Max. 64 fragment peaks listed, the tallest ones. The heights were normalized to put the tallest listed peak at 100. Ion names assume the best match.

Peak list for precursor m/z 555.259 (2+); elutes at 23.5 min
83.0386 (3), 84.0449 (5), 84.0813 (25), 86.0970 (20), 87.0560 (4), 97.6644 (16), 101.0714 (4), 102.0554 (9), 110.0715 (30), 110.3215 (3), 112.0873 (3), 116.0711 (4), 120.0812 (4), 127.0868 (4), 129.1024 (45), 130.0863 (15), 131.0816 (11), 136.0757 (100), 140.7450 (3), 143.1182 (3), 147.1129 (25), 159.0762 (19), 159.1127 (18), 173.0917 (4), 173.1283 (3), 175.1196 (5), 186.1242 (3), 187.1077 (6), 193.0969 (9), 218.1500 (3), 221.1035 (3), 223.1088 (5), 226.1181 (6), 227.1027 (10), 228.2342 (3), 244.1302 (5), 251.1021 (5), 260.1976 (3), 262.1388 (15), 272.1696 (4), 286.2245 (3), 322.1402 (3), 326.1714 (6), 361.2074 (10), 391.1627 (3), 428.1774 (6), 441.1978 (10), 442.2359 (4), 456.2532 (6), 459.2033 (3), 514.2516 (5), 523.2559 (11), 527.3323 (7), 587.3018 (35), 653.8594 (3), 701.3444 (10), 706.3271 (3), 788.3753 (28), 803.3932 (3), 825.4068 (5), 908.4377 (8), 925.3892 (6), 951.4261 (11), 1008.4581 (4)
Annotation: 147.1129 [y1]; 262.1388 [y2]; 361.2074 [y3]; 587.3018 [y5]; 701.3444 [y6]; 788.3753 [y7]; 1008.4581 [y9]; 159.0762 [b2]; 322.1402 [b3]; 129.1024 [y1-18]; 130.0863 [y1-17]; 244.1302 [y2-18]; 391.1627 [b4-18]; 131.0816 [a2]; 223.1088 [YS-28 internal]; 227.1027 [PE internal]; 251.1021 [YS internal]; 326.1714 [PEV internal]; 428.1774 [SNPE internal]; 441.1978 [PEVD internal]; 84.0449 [E-18 immonium]; 84.0813 [K-17 immonium]; 87.0560 [N immonium]; 102.0554 [E immonium]; 136.0757 [Y immonium]
ID: TGYSNPEVDK
Estimated probability: 99%
Not ruled out: -
Elemental formula: C47H72N12O19
Explained intensity: 63%
Cleavages seen: 8 of 9
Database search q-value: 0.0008
Neutral mass: 1108.503 Da
Order not shown by the fragments: P6-E7

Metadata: The proteins underwent trypsin digestion. Recorded with HCD fragmentation (instrument: Q Exactive Plus).